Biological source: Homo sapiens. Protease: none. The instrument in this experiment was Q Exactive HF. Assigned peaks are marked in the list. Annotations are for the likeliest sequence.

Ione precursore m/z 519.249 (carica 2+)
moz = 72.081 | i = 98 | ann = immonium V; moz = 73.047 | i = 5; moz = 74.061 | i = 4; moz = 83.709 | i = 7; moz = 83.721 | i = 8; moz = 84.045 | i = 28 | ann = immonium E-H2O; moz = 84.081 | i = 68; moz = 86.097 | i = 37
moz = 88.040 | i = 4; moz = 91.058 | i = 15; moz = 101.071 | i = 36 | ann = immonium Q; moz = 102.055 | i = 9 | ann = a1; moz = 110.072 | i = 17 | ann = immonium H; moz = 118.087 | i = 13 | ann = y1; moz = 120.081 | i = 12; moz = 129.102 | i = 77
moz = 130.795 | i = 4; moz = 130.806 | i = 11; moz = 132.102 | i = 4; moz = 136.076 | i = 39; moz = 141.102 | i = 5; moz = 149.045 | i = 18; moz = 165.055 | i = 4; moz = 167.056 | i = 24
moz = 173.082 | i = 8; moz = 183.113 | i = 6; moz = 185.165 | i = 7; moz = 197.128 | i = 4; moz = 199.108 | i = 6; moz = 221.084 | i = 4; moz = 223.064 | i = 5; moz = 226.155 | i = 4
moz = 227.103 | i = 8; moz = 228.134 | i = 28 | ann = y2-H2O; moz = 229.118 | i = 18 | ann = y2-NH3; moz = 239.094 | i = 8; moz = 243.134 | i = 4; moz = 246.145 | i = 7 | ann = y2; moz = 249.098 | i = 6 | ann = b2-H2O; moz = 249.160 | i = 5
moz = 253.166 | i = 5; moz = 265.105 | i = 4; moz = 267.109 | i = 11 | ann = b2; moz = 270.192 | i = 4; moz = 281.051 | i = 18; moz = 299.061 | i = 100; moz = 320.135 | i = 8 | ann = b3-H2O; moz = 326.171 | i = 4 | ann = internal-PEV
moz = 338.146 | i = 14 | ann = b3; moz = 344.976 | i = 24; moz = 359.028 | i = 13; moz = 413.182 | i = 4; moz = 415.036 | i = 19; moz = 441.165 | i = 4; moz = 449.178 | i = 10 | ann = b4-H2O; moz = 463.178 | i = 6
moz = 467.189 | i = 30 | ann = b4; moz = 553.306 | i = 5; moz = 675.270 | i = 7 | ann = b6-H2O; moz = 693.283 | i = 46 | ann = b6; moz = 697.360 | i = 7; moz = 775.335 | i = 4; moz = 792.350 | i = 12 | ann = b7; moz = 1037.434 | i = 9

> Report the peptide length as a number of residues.
Its length is 9 residues.

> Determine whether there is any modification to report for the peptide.
No, none.

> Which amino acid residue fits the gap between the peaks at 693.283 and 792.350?
Between the peaks lies a gap of 99.067, matching valine (V), for which the residue mass is 99.068.

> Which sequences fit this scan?
EHAEPEVQV
Confidence: 0.99
Close rivals: none

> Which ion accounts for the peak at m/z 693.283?
m/z 693.283 corresponds to b6, i.e. the first 6 residues (EHAEPE), charge 1+.

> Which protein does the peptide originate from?
Nischarin (NISCH, Q9Y2I1), residues 570 to 578.

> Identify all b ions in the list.
b2, b3, b4, b6 and b7.